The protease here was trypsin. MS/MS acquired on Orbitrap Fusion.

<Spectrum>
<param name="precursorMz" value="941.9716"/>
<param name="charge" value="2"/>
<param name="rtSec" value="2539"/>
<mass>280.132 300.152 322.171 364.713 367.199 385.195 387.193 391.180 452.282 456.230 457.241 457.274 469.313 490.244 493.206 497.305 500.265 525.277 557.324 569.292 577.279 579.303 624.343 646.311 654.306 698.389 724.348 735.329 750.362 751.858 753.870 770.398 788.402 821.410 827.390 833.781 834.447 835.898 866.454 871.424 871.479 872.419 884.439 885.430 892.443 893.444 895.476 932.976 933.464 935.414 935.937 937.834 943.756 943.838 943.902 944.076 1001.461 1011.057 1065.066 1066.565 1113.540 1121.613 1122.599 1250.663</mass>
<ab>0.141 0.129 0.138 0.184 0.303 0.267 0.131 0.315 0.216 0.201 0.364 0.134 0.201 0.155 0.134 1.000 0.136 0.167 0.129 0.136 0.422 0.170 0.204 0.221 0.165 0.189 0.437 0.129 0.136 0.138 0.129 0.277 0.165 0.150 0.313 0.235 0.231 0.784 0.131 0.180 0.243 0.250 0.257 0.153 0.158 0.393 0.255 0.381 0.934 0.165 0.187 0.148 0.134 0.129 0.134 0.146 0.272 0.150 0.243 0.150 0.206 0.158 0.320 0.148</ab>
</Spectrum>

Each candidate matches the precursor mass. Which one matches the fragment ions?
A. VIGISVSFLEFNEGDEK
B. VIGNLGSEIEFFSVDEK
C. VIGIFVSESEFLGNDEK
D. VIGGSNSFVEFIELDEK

B fits best. Ion types: b and y; matched: 3 for A, 11 for B, 3 for C and 5 for D.

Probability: 99%
Annotated peaks:
m/z 367.199: b_4-NH3+
m/z 391.180: y_3+
m/z 469.313: a_5+
m/z 490.244: y_4+
m/z 497.305: b_5+
m/z 577.279: y_5+
m/z 724.348: y_6+
m/z 750.362: y_13++
m/z 770.398: b_8+
m/z 827.390: y_15-NH3++
m/z 835.898: y_15++
m/z 866.454: b_9-NH3+
m/z 871.424: y_7+
m/z 892.443: y_16++
m/z 933.464: p-NH3++
m/z 1113.540: y_9+